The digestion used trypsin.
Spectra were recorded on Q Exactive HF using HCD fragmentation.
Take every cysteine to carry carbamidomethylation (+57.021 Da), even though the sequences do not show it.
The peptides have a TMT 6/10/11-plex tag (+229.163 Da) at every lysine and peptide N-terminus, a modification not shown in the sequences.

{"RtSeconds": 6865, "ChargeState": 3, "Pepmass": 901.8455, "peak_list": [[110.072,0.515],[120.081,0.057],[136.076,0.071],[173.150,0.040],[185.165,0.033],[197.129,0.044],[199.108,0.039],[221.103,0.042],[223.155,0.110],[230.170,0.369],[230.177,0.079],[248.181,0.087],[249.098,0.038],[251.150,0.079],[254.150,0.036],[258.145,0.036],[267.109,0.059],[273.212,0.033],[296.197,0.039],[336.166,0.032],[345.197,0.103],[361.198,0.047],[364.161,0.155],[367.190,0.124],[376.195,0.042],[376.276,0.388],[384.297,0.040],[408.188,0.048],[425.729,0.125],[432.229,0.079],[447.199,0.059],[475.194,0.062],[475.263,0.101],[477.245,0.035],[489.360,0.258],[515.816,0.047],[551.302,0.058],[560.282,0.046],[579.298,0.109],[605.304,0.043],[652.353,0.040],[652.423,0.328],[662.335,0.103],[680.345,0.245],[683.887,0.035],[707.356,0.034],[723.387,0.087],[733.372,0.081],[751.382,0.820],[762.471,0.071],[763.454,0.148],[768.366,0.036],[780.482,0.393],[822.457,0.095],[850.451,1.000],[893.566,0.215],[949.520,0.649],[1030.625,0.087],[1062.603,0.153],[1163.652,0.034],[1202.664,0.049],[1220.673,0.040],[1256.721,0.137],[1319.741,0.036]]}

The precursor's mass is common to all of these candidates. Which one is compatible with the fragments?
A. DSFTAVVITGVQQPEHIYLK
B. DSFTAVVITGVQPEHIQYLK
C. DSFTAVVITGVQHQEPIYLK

B. Ion matches (b and y): 15 for A, 19 for B and 15 for C.

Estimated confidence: 99%
Assignments:
H immonium 110.07
F immonium 120.08
Y immonium 136.08
internal HI-CO 223.16
cleaved tag 230.17
internal EH-H2O 249.10
internal HI 251.15
internal TGV 258.15
internal EH 267.11
b1 345.20
internal PEH 364.16
y1 376.28
b2 432.23
internal PEHI 477.25
y2 489.36
y6(2+) 515.82
a3 551.30
b3 579.30
internal PEHIQ 605.30
a4 652.35
y3 652.42
b4-H2O 662.34
b4 680.35
y9-H2O(2+) 683.89
a5 723.39
b5-H2O 733.37
b5 751.38
y4-H2O 762.47
y4-NH3 763.45
internal PEHIQY 768.37
y4 780.48
a6 822.46
b6 850.45
y5 893.57
b7 949.52
y6 1030.63
b8 1062.60
b9 1163.65
b10-H2O 1202.66
b10 1220.67
y8 1256.72
b11 1319.74